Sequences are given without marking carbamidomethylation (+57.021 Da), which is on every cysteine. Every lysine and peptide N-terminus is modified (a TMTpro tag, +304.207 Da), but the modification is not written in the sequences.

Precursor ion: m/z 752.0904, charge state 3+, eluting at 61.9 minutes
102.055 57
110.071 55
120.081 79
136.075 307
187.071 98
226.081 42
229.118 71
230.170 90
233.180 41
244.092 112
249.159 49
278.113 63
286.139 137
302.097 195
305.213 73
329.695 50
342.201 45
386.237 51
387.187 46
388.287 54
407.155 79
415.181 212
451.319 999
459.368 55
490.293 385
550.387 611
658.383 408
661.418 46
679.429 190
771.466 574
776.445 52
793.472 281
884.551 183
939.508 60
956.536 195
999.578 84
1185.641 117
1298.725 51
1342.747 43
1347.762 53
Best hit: GQPAIIDGELYNEVK
Assignment confidence: confident
Could also be: nothing close
Modified residues: only the fixed ones
Chemical formula: C89[13C]14H166N20[15N]4O31
Calculated mass: 2253.2502 Da
Precursor error: -0.4 ppm
Matched intensity: 90%
Bonds covered: 11 of 14
Measured neutral mass: 2253.249 Da
Matched peaks:
102.055  immonium E
136.075  immonium Y
187.071  internal GE
226.081  internal NE-H2O
229.118  internal ID
244.092  internal NE
278.113  internal YN
286.139  internal IDG
302.097  internal DGE
305.213  whole tag
342.201  internal IID
407.155  internal YNE
415.181  internal IDGE
451.319  y1
490.293  b2
550.387  y2
658.383  b4
661.418  y3-H2O
679.429  y3
771.466  b5
776.445  y4-NH3
793.472  y4
884.551  b6
939.508  y5-NH3
956.536  y5
999.578  b7
1185.641  b9
1298.725  b10

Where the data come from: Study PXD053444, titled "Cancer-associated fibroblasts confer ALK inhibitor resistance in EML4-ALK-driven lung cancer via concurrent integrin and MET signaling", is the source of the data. Organism: Homo sapiens. The sample: run type: fraction series; extract: whole proteome (no phospho-enrichment); tmt channels: vehicle (DMSO) or ALK inhibitor (AL1), monoculture or coculture with fibroblasts, 4 replicates each; fraction: 11. Digested with trypsin. Spectra were recorded on Q Exactive using HCD fragmentation.